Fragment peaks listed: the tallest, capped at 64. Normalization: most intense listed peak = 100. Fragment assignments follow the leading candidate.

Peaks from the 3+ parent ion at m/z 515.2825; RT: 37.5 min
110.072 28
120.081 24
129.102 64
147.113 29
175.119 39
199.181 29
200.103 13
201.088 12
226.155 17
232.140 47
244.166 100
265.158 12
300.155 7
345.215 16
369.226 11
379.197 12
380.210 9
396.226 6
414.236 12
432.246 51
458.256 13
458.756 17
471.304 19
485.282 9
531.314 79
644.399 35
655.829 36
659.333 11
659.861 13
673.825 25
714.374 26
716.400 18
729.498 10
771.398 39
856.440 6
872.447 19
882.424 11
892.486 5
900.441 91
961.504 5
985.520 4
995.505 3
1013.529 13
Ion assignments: 147.113 -> y1 +K, 244.166 -> y2 +P, 345.215 -> y3 +T, 432.246 -> y4 +S, 531.314 -> y5 +V, 644.399 -> y6 +I, 659.333 -> y12++, 714.374 -> b6, 771.398 -> b7 +G, 900.441 -> b8 +E, 1013.529 -> b9 +I, 129.102 -> y1-H2O, 226.155 -> y2-H2O, 414.236 -> y4-H2O, 882.424 -> b8-H2O, 995.505 -> b9-H2O, 199.181 -> a2, 872.447 -> a8, 300.155 -> int. GEI
Top candidate: LIRSEDGEIVSTPK, almost certain
Modifications: none
Molecular formula: C66H114N18O24
Theoretical neutral mass: 1542.8253 Da
Error: +0.2 ppm
Bond coverage: 9 of 13
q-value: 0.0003
Source protein: Nuclear pore complex protein Nup160 (Nup160, Q9Z0W3)
Position in protein: 912-925
Residues whose order the peaks leave open: R3-D6

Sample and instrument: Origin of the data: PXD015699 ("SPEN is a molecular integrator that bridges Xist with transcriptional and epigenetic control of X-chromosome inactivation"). The analysed material came from Mus musculus. Conditions of this sample: material: nuclear extract; extract: GFP-trap immunoprecipitate. Protease used: trypsin. The peptide ions were fragmented by HCD; the mass spectrometer was Q Exactive HF-X.